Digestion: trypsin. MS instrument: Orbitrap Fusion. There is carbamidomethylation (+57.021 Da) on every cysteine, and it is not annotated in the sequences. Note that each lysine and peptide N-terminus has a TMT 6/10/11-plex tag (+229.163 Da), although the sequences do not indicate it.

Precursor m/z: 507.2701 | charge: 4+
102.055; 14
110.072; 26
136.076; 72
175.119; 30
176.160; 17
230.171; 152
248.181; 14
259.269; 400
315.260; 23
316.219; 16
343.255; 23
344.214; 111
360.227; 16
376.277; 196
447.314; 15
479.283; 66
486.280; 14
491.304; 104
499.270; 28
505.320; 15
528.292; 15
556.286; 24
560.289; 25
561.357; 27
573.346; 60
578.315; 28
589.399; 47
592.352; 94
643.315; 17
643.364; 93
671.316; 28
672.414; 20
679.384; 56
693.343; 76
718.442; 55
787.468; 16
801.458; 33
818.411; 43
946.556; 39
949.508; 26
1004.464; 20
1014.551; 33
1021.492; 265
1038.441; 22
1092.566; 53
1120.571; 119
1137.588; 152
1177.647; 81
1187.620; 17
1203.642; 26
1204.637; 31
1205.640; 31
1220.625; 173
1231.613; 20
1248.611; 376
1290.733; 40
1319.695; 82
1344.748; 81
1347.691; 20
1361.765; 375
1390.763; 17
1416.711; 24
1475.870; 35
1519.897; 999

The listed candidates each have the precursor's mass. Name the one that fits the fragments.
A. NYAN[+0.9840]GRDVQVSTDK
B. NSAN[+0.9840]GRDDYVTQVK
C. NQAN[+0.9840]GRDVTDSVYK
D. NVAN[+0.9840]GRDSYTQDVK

A = NYAN[+0.9840]GRDVQVSTDK.

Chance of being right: 99%
Identified fragments: imm(Y) = 136.08, whole tag = 230.17, a(1) = 316.22, b(1) = 344.21, y(1) = 376.28, a(2) = 479.28, y(2) = 491.30, b(3) = 578.32, y(3) = 592.35, y(4) = 679.38, b(4) = 693.34, b(7)-NH3 = 1004.46, b(7) = 1021.49, a(8) = 1092.57, b(8) = 1120.57, a(9) = 1220.63, b(9) = 1248.61, a(10) = 1319.70, b(10) = 1347.69, b(11)-H2O = 1416.71